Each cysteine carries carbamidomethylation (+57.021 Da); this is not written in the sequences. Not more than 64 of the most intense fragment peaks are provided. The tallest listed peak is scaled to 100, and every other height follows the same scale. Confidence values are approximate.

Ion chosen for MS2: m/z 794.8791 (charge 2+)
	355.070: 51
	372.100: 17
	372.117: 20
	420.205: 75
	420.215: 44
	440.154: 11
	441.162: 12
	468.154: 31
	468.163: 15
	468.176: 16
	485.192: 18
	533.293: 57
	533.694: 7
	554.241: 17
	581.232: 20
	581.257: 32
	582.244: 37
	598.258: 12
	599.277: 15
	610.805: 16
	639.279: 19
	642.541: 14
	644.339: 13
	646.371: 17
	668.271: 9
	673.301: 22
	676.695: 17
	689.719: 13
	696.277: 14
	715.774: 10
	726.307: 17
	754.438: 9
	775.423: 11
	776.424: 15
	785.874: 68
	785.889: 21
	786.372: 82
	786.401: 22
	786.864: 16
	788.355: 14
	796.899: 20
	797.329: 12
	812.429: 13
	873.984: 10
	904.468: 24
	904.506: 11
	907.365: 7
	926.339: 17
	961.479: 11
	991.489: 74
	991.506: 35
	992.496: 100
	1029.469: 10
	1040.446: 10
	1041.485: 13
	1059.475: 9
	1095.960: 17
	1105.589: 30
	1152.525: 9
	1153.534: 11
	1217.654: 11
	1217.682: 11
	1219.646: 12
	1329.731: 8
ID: QY(ph)IISEELISEGK, firm, 99%
Mods: phosphorylation on Y2
Elemental formula: C67H110N15O27P
Error: +0.2 ppm
Matched intensity: 42%
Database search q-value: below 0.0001
Protein: ADP-sugar pyrophosphatase (NUDT5, Q9UKK9)
Residues: 15-27
Order taken from the database: Q1-Y2, S10-K13
Assigned peaks:
420.205 → y4
533.293 → y5
646.371 → y6
775.423 → y7
904.468 → y8
991.489 → y9
1217.654 → y11
372.100 → b2
598.258 → b4
355.070 → b2-17
468.154 → b3-17
581.232 → b4-17
668.271 → b5-17
926.339 → b7-17
1152.525 → b9-17
785.874 → precursor-18^2
786.372 → precursor-17^2
1153.534 → b9-17 iso1

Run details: The sample derives from Homo sapiens. Sample conditions: strain: HEK293T; material: cell lysate; extract: TiO2 phosphopeptide enrichment. The protease here was trypsin.